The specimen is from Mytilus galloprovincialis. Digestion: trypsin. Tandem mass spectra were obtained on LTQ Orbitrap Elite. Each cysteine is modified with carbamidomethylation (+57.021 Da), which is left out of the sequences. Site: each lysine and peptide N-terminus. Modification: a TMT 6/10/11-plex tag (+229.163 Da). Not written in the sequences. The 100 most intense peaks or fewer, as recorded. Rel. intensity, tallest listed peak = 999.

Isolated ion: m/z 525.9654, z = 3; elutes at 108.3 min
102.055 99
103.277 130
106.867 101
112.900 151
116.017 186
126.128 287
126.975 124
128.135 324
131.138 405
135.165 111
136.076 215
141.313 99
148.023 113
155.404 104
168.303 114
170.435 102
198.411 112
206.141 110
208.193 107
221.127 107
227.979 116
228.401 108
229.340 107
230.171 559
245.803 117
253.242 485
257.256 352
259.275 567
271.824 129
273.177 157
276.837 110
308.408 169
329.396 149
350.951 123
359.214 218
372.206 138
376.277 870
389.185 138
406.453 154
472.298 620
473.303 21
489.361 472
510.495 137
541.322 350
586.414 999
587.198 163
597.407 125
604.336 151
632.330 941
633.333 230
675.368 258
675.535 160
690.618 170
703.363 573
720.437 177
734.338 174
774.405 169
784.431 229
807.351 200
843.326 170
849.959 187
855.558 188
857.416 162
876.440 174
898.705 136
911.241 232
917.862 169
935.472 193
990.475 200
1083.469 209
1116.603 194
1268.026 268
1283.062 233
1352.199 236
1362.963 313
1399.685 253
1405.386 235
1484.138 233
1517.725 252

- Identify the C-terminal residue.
  K = lysine.

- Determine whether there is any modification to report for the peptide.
  The answer is no.

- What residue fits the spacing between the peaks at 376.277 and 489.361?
  Gap: 113.084 | Match: leucine or isoleucine (L/I) | Residue mass: 113.084

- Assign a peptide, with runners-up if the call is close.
  ELCAATDPIK - 0.99

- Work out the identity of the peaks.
  y3 (586.414), b3 (632.330), y1 (376.277), b2 (472.298), b4 (703.363), cleaved tag (230.171), y2 (489.361), reporter (131.138), reporter (128.135), reporter (126.128), a4 (675.368), b3 M+1 (633.333), b1 (359.214), b7 (990.475), b5 (774.405), a3 (604.336), imm(E) (102.055), b2 M+1 (473.303)

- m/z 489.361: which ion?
  At m/z 489.361 the ion is y2, which denotes the last 2 residues (IK), charge 1+.

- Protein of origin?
  NADP-dependent oxidoreductase domain-containing protein (MGAL_10B014845, A0A8B6GIM7), residues 136 to 145.